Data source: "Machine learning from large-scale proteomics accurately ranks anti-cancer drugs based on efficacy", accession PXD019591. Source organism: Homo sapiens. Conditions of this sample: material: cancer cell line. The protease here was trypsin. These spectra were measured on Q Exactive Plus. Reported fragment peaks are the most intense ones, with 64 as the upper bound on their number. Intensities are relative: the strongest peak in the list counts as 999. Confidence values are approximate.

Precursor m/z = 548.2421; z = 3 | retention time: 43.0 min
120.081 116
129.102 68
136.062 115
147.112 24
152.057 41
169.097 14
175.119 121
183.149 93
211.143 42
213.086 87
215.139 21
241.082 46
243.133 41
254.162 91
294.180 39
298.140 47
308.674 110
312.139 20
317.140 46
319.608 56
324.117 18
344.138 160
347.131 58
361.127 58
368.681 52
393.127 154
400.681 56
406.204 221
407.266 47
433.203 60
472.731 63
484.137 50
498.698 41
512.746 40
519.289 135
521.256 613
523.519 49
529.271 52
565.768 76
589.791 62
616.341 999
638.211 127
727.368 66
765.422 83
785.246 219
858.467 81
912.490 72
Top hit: C[Carbamidomethyl]RS[Phospho]PGM[Oxidation]LEPLGSSR [confident]
Formula: C62H108N21O25PS2 | Precursor mass error: +2.5 ppm | Intensity explained: 57% | Protein: Serine/arginine repetitive matrix protein 2 (SRRM2, Q9UQ35) | Species: Homo sapiens | Precursor neutral mass: 1641.704 Da
Annotated peaks:
y1 175.119
y4 406.204
y5 519.289
y6 616.341
y6++ 308.674
y8 858.467
b2 317.140
b3 484.137
b5 638.211
b5++ 319.608
b6 785.246
b6++ 393.127
y7-H2O 727.368
b6-H3PO4++ 344.138
b7-H3PO4++ 400.681
int(PL-CO) 183.149
int(PL) 211.143
int(LE-CO) 215.139
int(LE) 243.133